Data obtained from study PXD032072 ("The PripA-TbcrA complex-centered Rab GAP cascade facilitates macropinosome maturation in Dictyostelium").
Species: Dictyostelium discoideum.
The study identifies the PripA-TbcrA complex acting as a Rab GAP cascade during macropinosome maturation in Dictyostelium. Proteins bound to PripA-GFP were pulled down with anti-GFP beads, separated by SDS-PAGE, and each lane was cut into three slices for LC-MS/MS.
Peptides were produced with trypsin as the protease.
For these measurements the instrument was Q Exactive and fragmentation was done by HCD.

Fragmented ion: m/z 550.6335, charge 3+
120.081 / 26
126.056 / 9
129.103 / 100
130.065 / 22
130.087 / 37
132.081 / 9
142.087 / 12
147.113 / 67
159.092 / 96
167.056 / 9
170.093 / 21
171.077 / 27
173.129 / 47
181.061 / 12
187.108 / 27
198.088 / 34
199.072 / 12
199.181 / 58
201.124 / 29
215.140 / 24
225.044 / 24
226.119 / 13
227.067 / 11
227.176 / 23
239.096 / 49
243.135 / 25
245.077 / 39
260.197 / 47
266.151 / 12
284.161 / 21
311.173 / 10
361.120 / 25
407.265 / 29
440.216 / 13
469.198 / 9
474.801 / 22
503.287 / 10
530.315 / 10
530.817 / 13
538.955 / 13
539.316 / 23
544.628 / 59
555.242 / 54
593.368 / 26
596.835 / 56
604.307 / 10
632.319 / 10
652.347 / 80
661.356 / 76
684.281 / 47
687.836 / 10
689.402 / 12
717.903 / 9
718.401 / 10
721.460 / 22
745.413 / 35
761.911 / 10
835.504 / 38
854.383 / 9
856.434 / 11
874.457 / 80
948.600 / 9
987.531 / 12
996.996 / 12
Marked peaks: 147.113 -> y1, 260.197 -> y2, 407.265 -> y3, 593.368 -> y4, 721.460 -> y5, 835.504 -> y6, 948.600 -> y7, 474.801 -> y7 2+, 539.316 -> y8 2+, 596.835 -> y9 2+, 661.356 -> y10 2+, 717.903 -> y11 2+, 129.103 -> y1-H2O, 130.087 -> y1-NH3, 530.315 -> y8-H2O 2+, 652.347 -> y10-H2O 2+, 198.088 -> b2-H2O, 199.072 -> b2-NH3, 311.173 -> b3-H2O, 440.216 -> b4-H2O, 555.242 -> b5-H2O, 684.281 -> b6-H2O, 544.628 -> precursor-H2O 3+, 173.129 -> internal SI-CO, 201.124 -> internal SI, 215.140 -> internal IE-CO, 227.067 -> internal ED-H2O, 243.135 -> internal IE, 245.077 -> internal ED, 120.081 -> Imm-F, 530.817 -> y8-H2O 2+ 13C, 718.401 -> y11 2+ 13C
Suggested sequence: QSIEDELNKK(cm)FLK (75%)
Measured neutral mass: 1648.879 Da